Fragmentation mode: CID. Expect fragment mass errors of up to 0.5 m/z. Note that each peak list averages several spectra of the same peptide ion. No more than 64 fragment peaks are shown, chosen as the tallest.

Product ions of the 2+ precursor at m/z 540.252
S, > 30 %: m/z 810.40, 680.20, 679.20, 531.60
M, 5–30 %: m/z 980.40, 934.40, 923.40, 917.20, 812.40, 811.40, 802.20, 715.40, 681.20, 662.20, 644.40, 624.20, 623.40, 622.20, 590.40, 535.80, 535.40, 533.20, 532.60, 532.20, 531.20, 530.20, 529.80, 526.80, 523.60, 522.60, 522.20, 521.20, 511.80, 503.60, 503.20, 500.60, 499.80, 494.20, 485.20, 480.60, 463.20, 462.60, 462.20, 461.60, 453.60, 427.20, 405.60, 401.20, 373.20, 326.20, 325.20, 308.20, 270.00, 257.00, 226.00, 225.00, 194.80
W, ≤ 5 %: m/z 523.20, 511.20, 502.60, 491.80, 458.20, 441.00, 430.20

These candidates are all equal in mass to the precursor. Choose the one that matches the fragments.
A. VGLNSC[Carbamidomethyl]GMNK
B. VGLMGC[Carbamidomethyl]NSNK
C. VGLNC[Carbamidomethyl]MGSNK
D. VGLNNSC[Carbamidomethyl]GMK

Result: B, VGLMGC[Carbamidomethyl]NSNK.

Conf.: firm
Fragment assignments: {"b3": 270.00, "a4": 373.20, "b4": 401.20, "y7(2+)": 405.60, "a5": 430.20, "b5": 458.20, "y4": 462.20, "parent-H2O(2+)": 531.60, "y5": 622.20, "y6-NH3": 662.20, "y6": 679.20, "y6+i": 680.20, "b7-NH3": 715.40, "b8-NH3": 802.20, "y7": 810.40, "y7+i": 811.40, "y8": 923.40, "y9": 980.40}